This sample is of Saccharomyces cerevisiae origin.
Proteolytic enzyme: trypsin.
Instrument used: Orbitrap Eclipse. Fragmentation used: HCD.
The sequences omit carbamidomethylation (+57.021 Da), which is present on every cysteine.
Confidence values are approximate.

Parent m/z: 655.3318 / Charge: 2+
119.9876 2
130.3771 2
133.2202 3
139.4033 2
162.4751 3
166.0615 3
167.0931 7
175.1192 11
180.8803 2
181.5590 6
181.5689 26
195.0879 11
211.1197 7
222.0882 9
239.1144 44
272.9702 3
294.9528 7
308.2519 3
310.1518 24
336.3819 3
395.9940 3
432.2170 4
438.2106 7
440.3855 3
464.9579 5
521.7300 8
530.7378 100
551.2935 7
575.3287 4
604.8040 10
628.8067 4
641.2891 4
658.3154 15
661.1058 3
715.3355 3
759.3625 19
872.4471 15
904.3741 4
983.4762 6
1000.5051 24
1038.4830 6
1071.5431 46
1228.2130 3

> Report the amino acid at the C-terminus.
Arginine, written R.

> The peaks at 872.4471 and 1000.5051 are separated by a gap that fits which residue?
Delta = 128.0580; match: glutamine (Q) (residue mass 128.0586).

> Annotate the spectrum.
  175.12 y1
  211.12 a2
  239.11 b2
  310.15 b3
  432.22 y3
  438.21 b4
  551.29 b5
  604.80 y10^2
  641.29 y5-NH3
  658.32 y5
  759.36 y6
  872.45 y7
  983.48 y8-NH3
  1000.51 y8
  1071.54 y9

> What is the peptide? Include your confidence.
THAQITPEQER (confidence 99%)

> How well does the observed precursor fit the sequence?
Calculation gives m/z 655.3284, hence an error of +5.2 ppm.

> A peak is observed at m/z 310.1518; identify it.
Ion: b3. m/z: 310.1518. Corresponds to the first 3 residues (THA), charge 1+.

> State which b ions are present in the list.
b2, b3, b4 and b5.